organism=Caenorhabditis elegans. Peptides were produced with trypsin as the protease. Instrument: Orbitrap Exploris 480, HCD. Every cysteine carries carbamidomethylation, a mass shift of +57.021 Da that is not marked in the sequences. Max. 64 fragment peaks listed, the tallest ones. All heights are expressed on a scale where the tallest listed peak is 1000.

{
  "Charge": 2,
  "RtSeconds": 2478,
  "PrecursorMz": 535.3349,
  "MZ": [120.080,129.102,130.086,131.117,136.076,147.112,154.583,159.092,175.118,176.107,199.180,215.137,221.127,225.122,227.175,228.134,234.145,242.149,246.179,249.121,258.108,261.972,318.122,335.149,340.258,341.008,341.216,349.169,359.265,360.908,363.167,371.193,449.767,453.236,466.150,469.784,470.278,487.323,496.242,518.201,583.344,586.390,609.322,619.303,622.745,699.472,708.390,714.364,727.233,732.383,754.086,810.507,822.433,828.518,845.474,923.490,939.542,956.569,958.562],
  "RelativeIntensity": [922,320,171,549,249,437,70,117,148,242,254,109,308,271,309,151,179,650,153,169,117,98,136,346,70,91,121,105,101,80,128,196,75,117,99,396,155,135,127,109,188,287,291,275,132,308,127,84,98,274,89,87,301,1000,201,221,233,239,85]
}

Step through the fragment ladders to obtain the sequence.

Since the precursor at m/z 535.3349 has charge 2+, its neutral mass is 1068.655 Da.

y series, C-terminal end first, starting from the mass of water plus a proton (19.018):
y1 147.112: +128.094 = K
y2 246.179: +99.067 = V
y3 359.265: +113.086 = L/I
y4 487.323: +128.058 = Q
y5 586.390: +99.067 = V
y6 699.472: +113.082 = L/I
y7 828.518: +129.046 = E
y8 956.569: +128.051 = Q
The whole peptide (MH+) lies 113.09 above the last y ion, matching L/I

From the N-terminus, the b series, with one proton (1.007) as its origin:
b2 242.149: +241.142 = a gap that fits L/I + Q (order open)
b3 371.193: +129.044 = E
b5 583.344: +212.151 = a gap that fits L/I + V (order open)

We match the spectrum to IQEIVQLVK, calculated mass 1068.654 Da. Note that the steps do not separate L from I.

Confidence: very strong
Peak identities: y1+ (147.112); y2+ (246.179); y3+ (359.265); y4+ (487.323); y5+ (586.390); y6+ (699.472); y7+ (828.518); y8+ (956.569); b2+ (242.149); b3+ (371.193); b5+ (583.344); y1-H2O+ (129.102); y1-NH3+ (130.086); y7-H2O+ (810.507); y8-NH3+ (939.542); y8-H2O++ (469.784); y8-NH3++ (470.278); b2-NH3+ (225.122); IVQ internal (341.216)